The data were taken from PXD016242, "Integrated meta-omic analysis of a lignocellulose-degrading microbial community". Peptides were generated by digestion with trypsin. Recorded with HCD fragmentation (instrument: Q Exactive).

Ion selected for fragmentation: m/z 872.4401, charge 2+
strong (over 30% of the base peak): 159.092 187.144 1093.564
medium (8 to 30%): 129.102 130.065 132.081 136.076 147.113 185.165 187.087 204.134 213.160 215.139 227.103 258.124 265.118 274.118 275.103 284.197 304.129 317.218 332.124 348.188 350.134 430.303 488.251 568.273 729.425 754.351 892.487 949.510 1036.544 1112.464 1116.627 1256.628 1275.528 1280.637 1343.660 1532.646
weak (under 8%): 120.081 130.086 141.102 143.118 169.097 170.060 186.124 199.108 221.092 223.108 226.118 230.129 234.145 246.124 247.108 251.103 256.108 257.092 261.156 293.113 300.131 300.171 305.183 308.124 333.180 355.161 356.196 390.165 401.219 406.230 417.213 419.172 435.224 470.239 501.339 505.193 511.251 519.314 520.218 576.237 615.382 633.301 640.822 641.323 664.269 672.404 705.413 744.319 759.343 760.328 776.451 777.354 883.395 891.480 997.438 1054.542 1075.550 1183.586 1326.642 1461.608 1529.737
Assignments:
y1 +K: 147.113
y2 +G: 204.134
y3 +L: 317.218
y4 +L: 430.303
y5 +A: 501.339
y6 +N: 615.382
y7 +G: 672.404
y8 +G: 729.425
y9 +Y: 892.487
y10 +G: 949.510
y11 +S: 1036.544
y12 +G: 1093.564
y13 +Y: 1256.628
y14 +S: 1343.660
y15 +W: 1529.737
b2 +TI: 215.139
b3 +W: 401.219
b4 +S: 488.251
y1-H2O: 129.102
y1-NH3: 130.086
y2-H2O: 186.124
y12-H2O: 1075.550
y14-NH3: 1326.642
b4-H2O: 470.239
b5-H2O: 633.301
b7-H2O: 777.354
b9-H2O: 997.438
a2: 187.144
internal YG: 221.092
internal SY-CO: 223.108
internal WS-CO: 246.124
internal SY: 251.103
internal WS-H2O: 256.108
internal WS: 274.118
internal GGNA: 300.131
internal IW: 300.171
internal SYG: 308.124
internal GNAL: 356.196
imm Y: 136.076
imm W: 159.092
Best candidate: TIWSYGSGYGGNALLGK
Certainty: confident
PTMs: none | Monoisotopic mass: 1742.8628 Da | Share of listed intensity explained: 53% | Cleavages seen: 15 of 16 | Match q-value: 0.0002 | Protein match: Phosphoenolpyruvate carboxykinase [GTP] (pckG, A3DJE3) | Protein's organism: Acetivibrio thermocellus | Residues whose order the peaks leave open: T1-I2
Probable second peptide in the scan: LVAWYDNEWGYSNK, 2+, precursor 872.90. Ions: b2 213.160, y2 261.156, b3 284.197, y3 348.188, y4 511.251, y5 568.273, y6 754.351, y7 883.395, y9 1112.464, y10 1275.528, y11 1461.608, y12 1532.646